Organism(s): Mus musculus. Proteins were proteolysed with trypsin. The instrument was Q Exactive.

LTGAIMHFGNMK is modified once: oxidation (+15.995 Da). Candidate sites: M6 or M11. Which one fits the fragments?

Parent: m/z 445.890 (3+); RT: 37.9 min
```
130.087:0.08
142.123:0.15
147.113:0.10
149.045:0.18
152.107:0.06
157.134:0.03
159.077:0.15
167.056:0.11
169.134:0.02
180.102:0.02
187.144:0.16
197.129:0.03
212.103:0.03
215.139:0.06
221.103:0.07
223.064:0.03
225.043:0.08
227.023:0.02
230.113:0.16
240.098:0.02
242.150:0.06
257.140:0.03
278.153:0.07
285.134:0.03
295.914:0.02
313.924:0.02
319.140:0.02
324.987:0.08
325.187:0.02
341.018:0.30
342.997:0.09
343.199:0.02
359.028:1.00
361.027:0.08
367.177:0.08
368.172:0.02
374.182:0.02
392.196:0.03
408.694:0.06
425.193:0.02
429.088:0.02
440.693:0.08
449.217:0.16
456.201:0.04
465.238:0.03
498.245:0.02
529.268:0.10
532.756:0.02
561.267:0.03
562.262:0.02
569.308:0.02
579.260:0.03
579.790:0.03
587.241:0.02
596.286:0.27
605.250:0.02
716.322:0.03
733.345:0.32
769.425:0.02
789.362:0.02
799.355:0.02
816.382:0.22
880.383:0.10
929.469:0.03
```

LTGAIM[Oxidation]HFGNMK, with M6 as the site. The ion evidence from y4 at 449.217, y5 at 596.286 and y6 at 733.345 matches a modified M6 and not a modification on M11.

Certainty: 0.99
Fragment annotation: 733.345 y6, 596.286 y5, 816.382 y7-CH4SO, 449.217 y4, 230.113 int(TGA), 187.144 a2, 529.268 y10-CH4SO^2, 880.383 y7, 147.113 y1, 130.087 y1-NH3, 440.693 y7^2, 367.177 y6^2, 278.153 y2, 215.139 b2, 242.150 int(GAI), 408.694 y7-CH4SO^2, 456.201 int(HFGN), 929.469 y8-CH4SO, 561.267 y10^2, 197.129 b2-H2O, 392.196 y3, 212.103 int(TGA-H2O), 579.260 y5-NH3, 716.322 y6-NH3, 532.756 y9^2, 325.187 b4-H2O, 319.140 int(FGN), 343.199 b4